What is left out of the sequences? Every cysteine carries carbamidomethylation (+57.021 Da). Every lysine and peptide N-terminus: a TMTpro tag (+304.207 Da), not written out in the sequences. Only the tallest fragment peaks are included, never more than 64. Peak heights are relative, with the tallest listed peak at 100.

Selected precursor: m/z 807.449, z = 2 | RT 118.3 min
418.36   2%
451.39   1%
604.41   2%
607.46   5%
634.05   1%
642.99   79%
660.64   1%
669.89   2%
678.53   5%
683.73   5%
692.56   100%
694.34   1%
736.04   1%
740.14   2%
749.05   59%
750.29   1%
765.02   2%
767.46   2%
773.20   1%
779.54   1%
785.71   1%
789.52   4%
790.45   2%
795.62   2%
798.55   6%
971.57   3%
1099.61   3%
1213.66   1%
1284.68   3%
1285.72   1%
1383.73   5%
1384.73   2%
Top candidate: LGEYGFQNAVLV
Estimated probability: 99%
Runners-up: none
Modified residues: only the fixed ones
Intensity explained: 10%
Bond coverage: 8 of 11
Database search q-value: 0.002
Source protein: Albumin (Alb, P02770)
Residues: 422-433
Organism: Rattus norvegicus
Measured neutral mass: 1612.883 Da
Specificity: one end was not made by the enzyme
Order not fixed by the main ion series: G2-E3, G5-F6, L11-V12
Assignments: b1 (418.36), b3 (604.41), b4 (767.46), b6 (971.57), b7 (1099.61), b8 (1213.66), b9 (1284.68), b10 (1383.73), parent-18(2+) (798.55), b9 13C (1285.72), b10 13C (1384.73)

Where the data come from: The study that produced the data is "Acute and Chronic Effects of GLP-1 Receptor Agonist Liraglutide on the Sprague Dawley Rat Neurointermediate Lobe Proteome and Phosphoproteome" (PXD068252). The sample was sourced from Rattus norvegicus. Experimental condition: material: neurointermediate lobe of pituitary; strain: Sprague Dawley; fraction: 10. Digestion enzyme: trypsin. Precursors were fragmented using CID; instrument: Orbitrap Fusion Lumos. Fragments were measured at unit resolution, so match them within 0.5 m/z.